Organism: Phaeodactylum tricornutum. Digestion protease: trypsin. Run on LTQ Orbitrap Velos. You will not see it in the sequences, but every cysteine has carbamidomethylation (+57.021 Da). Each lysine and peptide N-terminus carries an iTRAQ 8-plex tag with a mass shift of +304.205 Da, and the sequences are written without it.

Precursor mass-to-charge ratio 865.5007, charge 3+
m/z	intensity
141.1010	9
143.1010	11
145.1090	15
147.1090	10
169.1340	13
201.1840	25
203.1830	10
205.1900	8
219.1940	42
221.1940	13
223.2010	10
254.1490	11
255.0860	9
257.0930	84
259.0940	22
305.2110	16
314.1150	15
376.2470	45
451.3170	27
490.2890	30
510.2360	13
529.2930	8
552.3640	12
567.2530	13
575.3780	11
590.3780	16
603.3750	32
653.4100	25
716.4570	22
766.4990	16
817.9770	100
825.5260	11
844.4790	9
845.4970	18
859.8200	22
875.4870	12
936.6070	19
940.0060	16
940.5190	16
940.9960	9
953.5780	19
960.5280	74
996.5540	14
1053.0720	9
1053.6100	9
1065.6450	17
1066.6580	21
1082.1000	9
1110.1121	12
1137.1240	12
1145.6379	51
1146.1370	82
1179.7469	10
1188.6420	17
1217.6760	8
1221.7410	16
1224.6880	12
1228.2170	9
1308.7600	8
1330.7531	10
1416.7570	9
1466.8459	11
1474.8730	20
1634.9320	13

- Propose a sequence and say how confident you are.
  ANLIEDPASAELLQAFRK
ID confidence: very high, 99%

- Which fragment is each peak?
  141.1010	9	unassigned
143.1010	11	unassigned
145.1090	15	unassigned
147.1090	10	unassigned
169.1340	13	unassigned
201.1840	25	unassigned
203.1830	10	unassigned
205.1900	8	unassigned
219.1940	42	unassigned
221.1940	13	unassigned
223.2010	10	unassigned
254.1490	11	unassigned
255.0860	9	unassigned
257.0930	84	unassigned
259.0940	22	unassigned
305.2110	16	intact tag
314.1150	15	unassigned
376.2470	45	b1
451.3170	27	y1
490.2890	30	b2
510.2360	13	unassigned
529.2930	8	unassigned
552.3640	12	unassigned
567.2530	13	unassigned
575.3780	11	a3
590.3780	16	y7^2
603.3750	32	b3
653.4100	25	unassigned
716.4570	22	b4
766.4990	16	unassigned
817.9770	100	y12^2
825.5260	11	y4
844.4790	9	unassigned
845.4970	18	b5
859.8200	22	parent-NH3^3
875.4870	12	y13^2
936.6070	19	unassigned
940.0060	16	y14^2
940.5190	16	unassigned
940.9960	9	unassigned
953.5780	19	y5
960.5280	74	b6
996.5540	14	y15^2
1053.0720	9	unassigned
1053.6100	9	unassigned
1065.6450	17	unassigned
1066.6580	21	y6
1082.1000	9	unassigned
1110.1121	12	y17^2
1137.1240	12	unassigned
1145.6379	51	unassigned
1146.1370	82	unassigned
1179.7469	10	y7
1188.6420	17	unassigned
1217.6760	8	unassigned
1221.7410	16	unassigned
1224.6880	12	unassigned
1228.2170	9	unassigned
1308.7600	8	unassigned
1330.7531	10	unassigned
1416.7570	9	unassigned
1466.8459	11	y10
1474.8730	20	unassigned
1634.9320	13	y12

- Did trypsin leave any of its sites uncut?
  The count is 1, after R17.